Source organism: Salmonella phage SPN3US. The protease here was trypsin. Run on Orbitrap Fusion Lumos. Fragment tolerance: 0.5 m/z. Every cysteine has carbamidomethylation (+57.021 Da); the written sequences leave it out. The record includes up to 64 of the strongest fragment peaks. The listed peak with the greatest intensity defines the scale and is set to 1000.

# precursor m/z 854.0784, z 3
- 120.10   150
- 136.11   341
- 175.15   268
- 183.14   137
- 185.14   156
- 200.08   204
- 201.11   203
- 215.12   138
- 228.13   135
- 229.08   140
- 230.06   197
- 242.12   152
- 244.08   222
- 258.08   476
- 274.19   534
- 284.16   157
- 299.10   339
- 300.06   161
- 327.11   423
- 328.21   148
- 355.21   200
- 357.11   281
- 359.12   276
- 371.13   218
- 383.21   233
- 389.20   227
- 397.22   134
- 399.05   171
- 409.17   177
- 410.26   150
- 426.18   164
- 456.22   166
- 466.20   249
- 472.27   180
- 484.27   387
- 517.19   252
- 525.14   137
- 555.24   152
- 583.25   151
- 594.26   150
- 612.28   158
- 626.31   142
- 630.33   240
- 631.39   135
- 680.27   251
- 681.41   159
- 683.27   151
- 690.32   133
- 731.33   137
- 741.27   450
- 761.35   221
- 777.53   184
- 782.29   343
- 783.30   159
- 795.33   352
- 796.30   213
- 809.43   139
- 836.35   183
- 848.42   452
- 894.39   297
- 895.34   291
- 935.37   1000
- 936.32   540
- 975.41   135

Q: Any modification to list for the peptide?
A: None.

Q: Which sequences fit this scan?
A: YYVEQVIDSTAENISSMLQDVR
Confidence in the match: 99%

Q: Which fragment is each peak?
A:
y1: 175.15
y2: 274.19
y3: 389.20
y4: 517.19
y5: 630.33
y6: 761.35
y7: 848.42
y8: 935.37
b2: 327.11
b3: 426.18
b4: 555.24
b5: 683.27
b6: 782.29
y3-H2O: 371.13
y5-H2O: 612.28
b11-H2O²⁺: 626.31
a2: 299.10
immonium Y: 136.11
b6 13C: 783.30
y8 13C: 936.32